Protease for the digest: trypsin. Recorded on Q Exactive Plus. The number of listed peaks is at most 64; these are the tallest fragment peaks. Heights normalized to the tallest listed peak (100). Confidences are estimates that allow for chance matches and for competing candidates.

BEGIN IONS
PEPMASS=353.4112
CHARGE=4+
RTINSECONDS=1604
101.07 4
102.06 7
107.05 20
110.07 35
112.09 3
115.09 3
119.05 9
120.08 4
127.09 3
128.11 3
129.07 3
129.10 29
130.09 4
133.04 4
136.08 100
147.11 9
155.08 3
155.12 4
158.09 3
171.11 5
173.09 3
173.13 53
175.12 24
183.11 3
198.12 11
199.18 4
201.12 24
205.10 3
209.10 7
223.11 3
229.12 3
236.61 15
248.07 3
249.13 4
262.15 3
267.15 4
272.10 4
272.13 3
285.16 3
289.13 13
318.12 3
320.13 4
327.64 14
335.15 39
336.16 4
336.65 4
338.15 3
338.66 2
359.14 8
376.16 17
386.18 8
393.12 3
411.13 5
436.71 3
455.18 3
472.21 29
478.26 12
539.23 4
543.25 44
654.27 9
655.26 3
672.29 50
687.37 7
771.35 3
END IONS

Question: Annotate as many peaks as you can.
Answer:
- 175.12: y_1
- 335.15: y_2
- 472.21: y_3
- 236.61: y_3^2+
- 543.25: y_4
- 272.13: y_4^2+
- 672.29: y_5
- 336.65: y_5^2+
- 771.35: y_6
- 386.18: y_6^2+
- 436.71: y_7^2+
- 289.13: b_2
- 376.16: b_3
- 539.23: b_4
- 158.09: y_1-17
- 318.12: y_2-17
- 455.18: y_3-17
- 654.27: y_5-18
- 655.26: y_5-17
- 327.64: y_5-18^2+
- 272.10: b_2-17
- 359.14: b_3-17
- 173.13: internal TV-28
- 183.11: internal TV-18
- 201.12: internal TV
- 209.10: internal AH
- 229.12: internal VE
- 248.07: internal C(cam)S
- 320.13: internal EAH-18
- 338.15: internal EAH
- 393.12: internal C(cam)SY-18
- 411.13: internal C(cam)SY
- 102.06: Imm-E
- 110.07: Imm-H
- 112.09: Imm-R-17
- 133.04: Imm-C(cam)
- 136.08: Imm-Y

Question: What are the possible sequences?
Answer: KC(cam)SYTVEAHC(cam)R (99%)

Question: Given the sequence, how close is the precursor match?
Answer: That is an error of -1.6 ppm, since the calculated m/z is 353.4118.

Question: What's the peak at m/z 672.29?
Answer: The annotation at m/z 672.29 is y_5, which stands for the last 5 residues (EAHCR), charge 1+.

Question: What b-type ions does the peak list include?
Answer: b2, b3 and b4.

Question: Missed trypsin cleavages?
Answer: No cut occurred after K1, so the count is 1.